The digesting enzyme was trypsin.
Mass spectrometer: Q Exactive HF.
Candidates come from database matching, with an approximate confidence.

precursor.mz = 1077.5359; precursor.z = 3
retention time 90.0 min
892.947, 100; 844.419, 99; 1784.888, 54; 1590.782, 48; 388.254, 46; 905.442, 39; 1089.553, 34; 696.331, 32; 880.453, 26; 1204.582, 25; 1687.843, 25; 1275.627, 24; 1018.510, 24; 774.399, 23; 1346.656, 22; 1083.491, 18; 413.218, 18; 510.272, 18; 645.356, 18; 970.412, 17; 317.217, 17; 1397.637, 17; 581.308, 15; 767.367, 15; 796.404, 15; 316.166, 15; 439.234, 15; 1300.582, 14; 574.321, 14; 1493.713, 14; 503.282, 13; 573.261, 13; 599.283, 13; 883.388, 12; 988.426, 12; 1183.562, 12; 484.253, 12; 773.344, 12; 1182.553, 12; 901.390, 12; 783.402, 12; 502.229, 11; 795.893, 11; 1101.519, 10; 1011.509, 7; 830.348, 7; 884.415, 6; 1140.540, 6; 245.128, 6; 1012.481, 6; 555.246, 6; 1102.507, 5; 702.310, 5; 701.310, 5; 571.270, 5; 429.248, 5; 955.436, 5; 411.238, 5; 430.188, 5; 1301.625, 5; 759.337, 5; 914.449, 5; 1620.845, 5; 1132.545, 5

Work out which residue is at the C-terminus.
Lysine, symbol K.

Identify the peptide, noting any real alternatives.
GAVDETGAEASIVFVPPPFAADAIMEAADAGIK - near certain

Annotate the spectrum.
y3 = 317.217 | y4 = 388.254 | y5 = 503.282 | y6 = 574.321 | y7 = 645.356 | y8 = 774.399 | y9 = 905.442 | y10 = 1018.510 | y11 = 1089.553 | y12 = 1204.582 | y13 = 1275.627 | y14 = 1346.656 | y15 = 1493.713 | y16 = 1590.782 | y16++ = 795.893 | y17 = 1687.843 | y17++ = 844.419 | y18 = 1784.888 | y18++ = 892.947 | b6 = 573.261 | b8 = 701.310 | b9 = 830.348 | b10 = 901.390 | b11 = 988.426 | b12 = 1101.519 | b6-H2O = 555.246 | b10-H2O = 883.388 | b11-H2O = 970.412 | b12-H2O = 1083.491 | b13-H2O = 1182.553 | int. PF = 245.128 | int. PFA = 316.166 | int. PPFA = 413.218 | int. PPPF = 439.234 | int. PPFAA = 484.253 | int. PFAAD = 502.229 | int. PPPFA = 510.272 | int. PPPFAA = 581.308 | int. PPFAAD = 599.283 | b13-H2O iso1 = 1183.562

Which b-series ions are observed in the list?
b6, b8, b9, b10, b11 and b12.

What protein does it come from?
Succinate--CoA ligase [ADP-forming] subunit alpha (sucD, N0BG90, Hyphomicrobium denitrificans), residues 59 to 91.

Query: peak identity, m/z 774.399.
That peak, m/z 774.399, is y8: the last 8 residues (EAADAGIK), charge 1+.